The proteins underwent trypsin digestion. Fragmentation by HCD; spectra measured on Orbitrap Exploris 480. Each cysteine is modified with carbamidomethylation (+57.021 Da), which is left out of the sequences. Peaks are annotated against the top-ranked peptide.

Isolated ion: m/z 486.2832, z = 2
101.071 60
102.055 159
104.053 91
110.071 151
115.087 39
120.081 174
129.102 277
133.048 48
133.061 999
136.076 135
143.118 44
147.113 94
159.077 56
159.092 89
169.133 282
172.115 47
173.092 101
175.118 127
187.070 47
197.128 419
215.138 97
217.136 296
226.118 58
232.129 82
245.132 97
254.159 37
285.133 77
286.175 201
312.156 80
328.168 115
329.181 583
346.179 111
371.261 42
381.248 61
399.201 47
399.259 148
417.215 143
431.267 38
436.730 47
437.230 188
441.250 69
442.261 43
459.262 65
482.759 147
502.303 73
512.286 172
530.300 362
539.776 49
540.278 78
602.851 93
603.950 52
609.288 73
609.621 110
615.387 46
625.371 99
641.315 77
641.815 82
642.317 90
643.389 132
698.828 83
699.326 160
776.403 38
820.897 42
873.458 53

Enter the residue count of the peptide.
Number of residues: 9.

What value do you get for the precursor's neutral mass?
970.552 Da, which is the difference m/z − 1.00728 multiplied by 2.

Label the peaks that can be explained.
133.06 = y1, 232.13 = y2, 329.18 = y3, 442.26 = y4, 245.13 = b2, 346.18 = b3, 459.26 = b4, 530.30 = b5, 643.39 = b6, 312.16 = y3-NH3, 328.17 = b3-H2O, 441.25 = b4-H2O, 512.29 = b5-H2O, 625.37 = b6-H2O, 217.14 = a2, 431.27 = a4, 502.30 = a5, 615.39 = a6, 169.13 = int PV-CO, 197.13 = int PV, 215.14 = int IT, 286.18 = int TLA, 381.25 = int AIPV, 399.26 = int ITLA, 104.05 = Imm-M

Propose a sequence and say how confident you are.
{"MITLAIPVN": "99%"}